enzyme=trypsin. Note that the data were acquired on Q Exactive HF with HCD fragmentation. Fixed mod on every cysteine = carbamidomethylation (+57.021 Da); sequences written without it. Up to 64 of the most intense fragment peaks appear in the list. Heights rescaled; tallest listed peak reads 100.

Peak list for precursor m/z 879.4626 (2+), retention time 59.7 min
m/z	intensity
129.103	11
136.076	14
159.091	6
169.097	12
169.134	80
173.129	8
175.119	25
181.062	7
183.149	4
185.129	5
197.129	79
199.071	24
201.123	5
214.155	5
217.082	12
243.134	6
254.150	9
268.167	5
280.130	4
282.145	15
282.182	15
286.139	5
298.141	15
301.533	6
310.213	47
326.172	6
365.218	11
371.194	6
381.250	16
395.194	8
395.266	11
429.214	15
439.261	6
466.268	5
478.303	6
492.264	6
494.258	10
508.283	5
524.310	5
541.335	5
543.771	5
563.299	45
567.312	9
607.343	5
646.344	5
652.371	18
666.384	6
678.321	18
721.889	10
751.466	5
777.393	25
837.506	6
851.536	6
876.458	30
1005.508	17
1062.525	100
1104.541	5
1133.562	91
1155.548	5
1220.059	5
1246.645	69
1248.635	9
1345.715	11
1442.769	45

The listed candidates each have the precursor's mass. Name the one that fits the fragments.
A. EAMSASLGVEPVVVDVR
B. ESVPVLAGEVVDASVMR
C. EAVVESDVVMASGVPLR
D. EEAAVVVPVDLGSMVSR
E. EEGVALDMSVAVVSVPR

B - ESVPVLAGEVVDASVMR.

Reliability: 99%
Interpreted peaks: y1 = 175.119 | y4 = 492.264 | y5 = 563.299 | y6 = 678.321 | y7 = 777.393 | y8 = 876.458 | y9 = 1005.508 | y10 = 1062.525 | y11 = 1133.562 | y12 = 1246.645 | y13 = 1345.715 | y14 = 1442.769 | y14++ = 721.889 | b2 = 217.082 | b2-H2O = 199.071 | b3-H2O = 298.141 | b4-H2O = 395.194 | b5-H2O = 494.258 | b6-H2O = 607.343 | internal VP-CO = 169.134 | internal LA = 185.129 | internal VP = 197.129 | internal GEV = 286.139 | internal PVL = 310.213 | internal LAGE = 371.194 | internal PVLA = 381.250 | internal PVLAGE = 567.312